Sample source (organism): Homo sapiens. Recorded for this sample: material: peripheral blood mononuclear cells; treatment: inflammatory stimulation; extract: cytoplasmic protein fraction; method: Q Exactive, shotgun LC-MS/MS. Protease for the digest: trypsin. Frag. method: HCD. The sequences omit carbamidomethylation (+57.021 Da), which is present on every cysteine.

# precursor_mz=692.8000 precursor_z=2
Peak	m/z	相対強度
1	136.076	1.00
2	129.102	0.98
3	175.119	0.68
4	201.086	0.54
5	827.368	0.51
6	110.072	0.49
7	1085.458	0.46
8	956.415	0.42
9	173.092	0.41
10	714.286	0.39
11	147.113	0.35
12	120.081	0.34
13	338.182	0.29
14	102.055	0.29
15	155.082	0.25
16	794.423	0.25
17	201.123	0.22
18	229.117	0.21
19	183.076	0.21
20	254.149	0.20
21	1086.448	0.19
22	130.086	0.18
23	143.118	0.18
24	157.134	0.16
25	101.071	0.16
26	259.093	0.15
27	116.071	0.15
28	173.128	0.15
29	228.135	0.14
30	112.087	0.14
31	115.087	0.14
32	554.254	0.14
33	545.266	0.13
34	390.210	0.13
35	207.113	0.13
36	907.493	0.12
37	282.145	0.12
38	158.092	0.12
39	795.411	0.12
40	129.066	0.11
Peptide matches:
#1 EAVQ[+0.9840]ELCSEYR (90%)
Modifications: deamidation on Q4 | Theoretical neutral mass: 1383.5976 Da | Mass error: -8.8 ppm | Cleavages seen: 8 of 10 | Source protein: Serine protease inhibitor Kazal-type 5 (SPINK5, Q9NQ38) | Protein positions: 561-571 | Observed mass: 1383.585 Da | Stretches of unproven order: E1-A2, S8-E9
Annotation:
  136.076 Imm-Y
  175.119 y1
  201.086 b2
  827.368 y6
  1085.458 y8
  956.415 y7
  173.092 a2
  714.286 y5
  338.182 y2
  102.055 a1
  201.123 internal VQ[+0.9840]-CO
  229.117 internal VQ[+0.9840]
  183.076 b2-H2O
  259.093 internal Q[+0.9840]E
  112.087 Imm-R-NH3
  554.254 y4
  282.145 b3-H2O
  158.092 y1-NH3